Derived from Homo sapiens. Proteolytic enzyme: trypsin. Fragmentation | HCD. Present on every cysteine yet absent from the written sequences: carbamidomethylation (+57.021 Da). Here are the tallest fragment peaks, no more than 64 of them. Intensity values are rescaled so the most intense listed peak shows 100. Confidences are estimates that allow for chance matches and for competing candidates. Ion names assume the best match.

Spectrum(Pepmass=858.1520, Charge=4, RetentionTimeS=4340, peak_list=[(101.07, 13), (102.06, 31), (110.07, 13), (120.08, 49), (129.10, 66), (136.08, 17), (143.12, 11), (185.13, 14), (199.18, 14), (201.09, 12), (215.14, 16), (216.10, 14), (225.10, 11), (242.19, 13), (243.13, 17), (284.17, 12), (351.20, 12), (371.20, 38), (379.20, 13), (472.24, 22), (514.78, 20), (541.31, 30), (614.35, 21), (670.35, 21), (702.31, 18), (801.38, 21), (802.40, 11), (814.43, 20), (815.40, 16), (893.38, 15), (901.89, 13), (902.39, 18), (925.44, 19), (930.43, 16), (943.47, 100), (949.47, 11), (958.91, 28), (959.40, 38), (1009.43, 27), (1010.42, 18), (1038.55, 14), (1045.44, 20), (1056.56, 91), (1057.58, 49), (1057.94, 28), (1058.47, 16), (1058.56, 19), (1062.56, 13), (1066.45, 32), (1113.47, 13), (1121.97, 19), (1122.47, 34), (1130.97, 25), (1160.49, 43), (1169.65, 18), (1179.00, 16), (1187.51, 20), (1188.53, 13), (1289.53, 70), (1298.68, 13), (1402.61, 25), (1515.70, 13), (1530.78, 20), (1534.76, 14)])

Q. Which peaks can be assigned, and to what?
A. y2 +HK (284.17) | y3 +S (371.20) | y5 +GI (541.31) | y6 +E (670.35) | y7 +M (801.38) | y8 +E (930.43) | y9 +D (1045.44) | y10 +D (1160.49) | y11 +E (1289.53) | y12 +I (1402.61) | y13 +L (1515.70) | y16++ +GDD (901.89) | y17++ +N (958.91) | y18++ +T (1009.43) | y19++ +N (1066.45) | y20++ +E (1130.97) | y21++ +L (1187.51) | b2 +LK (242.19) | b6 (614.35) | b8 +AE (814.43) | b9 +E (943.47) | b9++ (472.24) | b10 +I (1056.56) | b11 +L (1169.65) | b12 +E (1298.68) | y1-H2O (129.10) | y16-NH3++ (893.38) | y19-NH3++ (1057.94) | y20-H2O++ (1121.97) | y20-NH3++ (1122.47) | y21-NH3++ (1179.00) | b10-H2O (1038.55) | internal AE (201.09) | internal EI-CO (215.14) | internal NT (216.10) | internal SH (225.10) | internal EI (243.13) | Imm-E (102.06) | Imm-H (110.07) | y16++ iso1 (902.39) | y17++ iso1 (959.40)

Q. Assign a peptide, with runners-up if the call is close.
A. LKTAAEAEEILENTNGDDLIEDDEMEGISHK (0.99)

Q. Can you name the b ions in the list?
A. b2, b6, b8, b9, b10, b11 and b12.

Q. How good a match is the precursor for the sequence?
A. +0.3 ppm, based on a calculated m/z of 858.1517.